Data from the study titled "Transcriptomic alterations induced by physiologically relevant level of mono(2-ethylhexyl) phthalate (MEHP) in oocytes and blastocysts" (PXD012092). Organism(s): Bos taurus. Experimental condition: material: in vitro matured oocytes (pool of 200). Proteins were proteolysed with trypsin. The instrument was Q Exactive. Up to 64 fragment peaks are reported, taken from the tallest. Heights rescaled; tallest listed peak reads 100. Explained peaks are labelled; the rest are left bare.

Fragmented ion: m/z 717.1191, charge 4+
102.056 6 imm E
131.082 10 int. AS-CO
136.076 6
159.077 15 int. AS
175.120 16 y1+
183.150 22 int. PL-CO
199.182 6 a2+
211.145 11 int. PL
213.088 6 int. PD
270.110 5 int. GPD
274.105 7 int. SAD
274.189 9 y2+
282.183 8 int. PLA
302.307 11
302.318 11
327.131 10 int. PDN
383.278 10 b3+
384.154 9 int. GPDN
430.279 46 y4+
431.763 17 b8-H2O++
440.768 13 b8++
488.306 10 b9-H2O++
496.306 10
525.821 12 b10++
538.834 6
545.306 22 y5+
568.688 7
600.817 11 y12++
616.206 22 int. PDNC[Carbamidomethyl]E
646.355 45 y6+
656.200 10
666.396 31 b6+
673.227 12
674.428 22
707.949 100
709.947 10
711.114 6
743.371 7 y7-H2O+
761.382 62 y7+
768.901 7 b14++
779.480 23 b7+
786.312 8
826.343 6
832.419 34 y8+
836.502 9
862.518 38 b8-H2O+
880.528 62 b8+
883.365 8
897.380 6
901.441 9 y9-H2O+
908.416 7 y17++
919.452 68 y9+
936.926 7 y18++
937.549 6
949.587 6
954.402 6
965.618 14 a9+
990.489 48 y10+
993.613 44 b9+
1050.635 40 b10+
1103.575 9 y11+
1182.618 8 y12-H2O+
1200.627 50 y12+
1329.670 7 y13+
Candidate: LIRPADLTLGPDNC[Carbamidomethyl]EPLASADTDGVVR (confidence 99%)
Chemical formula: C121H201N35O43S; Theoretical neutral mass: 2864.4338 Da; Matched intensity: 78%; Bond coverage: 18 of 26